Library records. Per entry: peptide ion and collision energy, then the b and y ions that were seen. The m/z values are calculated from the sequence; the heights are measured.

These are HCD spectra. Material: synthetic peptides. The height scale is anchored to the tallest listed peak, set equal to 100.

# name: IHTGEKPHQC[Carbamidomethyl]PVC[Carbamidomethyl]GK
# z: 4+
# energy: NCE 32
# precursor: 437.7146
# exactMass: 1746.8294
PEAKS
364.165=100 y3
251.150=62 b2
560.286=49 y5
204.134=27 y2
594.783=21 b10(2+)
463.233=19 y4
147.113=18 y1
545.589=16 y14(3+)
541.747=15 y9(2+)
280.647=12 y5(2+)
720.317=10 y6
352.198=9 b3
698.827=8 y12(2+)
749.350=8 y13(2+)
514.767=8 b9(2+)
493.221=7 y8(2+)
848.375=6 y7
396.857=6 b10(3+)
499.903=5 y13(3+)
1082.487=5 y9
605.795=5 y10(2+)
450.738=5 b8(2+)
343.514=4 b9(3+)
404.199=4 y10(3+)
409.219=3 b4
985.434=3 y8
360.662=2 y6(2+)
424.691=2 y7(2+)
182.586=2 y3(2+)
466.220=2 y12(3+)
670.316=2 y11(2+)
692.843=2 b12(2+)
447.213=1 y11(3+)
269.635=1 b5(2+)
534.582=1 b14(3+)
//

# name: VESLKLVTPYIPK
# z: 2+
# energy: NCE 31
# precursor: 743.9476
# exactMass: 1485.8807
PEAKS
244.166=100 y2
147.113=18 y1
229.118=14 b2
1243.730=14 b11
1058.661=13 y9
870.529=13 b8
316.150=13 b3
817.482=13 y7
670.413=12 b6
769.482=12 b7
1130.646=12 b10
629.892=7 y11(2+)
529.834=7 y9(2+)
//

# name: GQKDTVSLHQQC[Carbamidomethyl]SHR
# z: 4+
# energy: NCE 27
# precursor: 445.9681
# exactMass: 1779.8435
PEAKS
576.770=100 y9(2+)
476.712=44 y7(2+)
532.595=27 y13(3+)
530.257=24 b5
533.254=24 y8(2+)
626.304=17 y10(2+)
815.358=12 y6
384.849=10 y9(3+)
399.210=9 y3
734.341=9 y12(2+)
186.087=8 b2
559.241=8 y4
318.144=8 y7(3+)
687.299=7 y5
175.119=6 y1
312.178=6 y2
611.812=5 b11(2+)
408.182=5 y6(2+)
629.325=4 b6
676.828=4 y11(2+)
429.209=3 b4
265.632=3 b5(2+)
716.357=3 b7
952.417=3 y7
489.897=2 y12(3+)
735.344=2 b13(2+)
417.872=2 y10(3+)
315.166=2 b6(2+)
547.783=2 b10(2+)
355.838=2 y8(3+)
280.124=2 y4(2+)
451.554=2 y11(3+)
358.682=1 b7(2+)
483.754=1 b9(2+)
829.441=1 b8
//

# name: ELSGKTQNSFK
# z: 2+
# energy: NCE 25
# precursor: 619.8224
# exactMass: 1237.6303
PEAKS
498.759=100 y9(2+)
996.511=41 y9
724.362=40 y6
555.301=37 y10(2+)
243.134=23 b2
147.113=18 y1
909.479=17 y8
294.181=13 y2
455.243=9 y8(2+)
623.315=9 y5
312.161=8 y5(2+)
381.213=7 y3
495.256=7 y4
852.457=6 y7
1092.532=6 b10
330.166=6 b3
515.282=5 b5
945.464=4 b9
616.330=3 b6
426.732=3 y7(2+)
858.432=2 b8
744.389=2 b7
387.187=2 b4
473.235=1 b9(2+)
//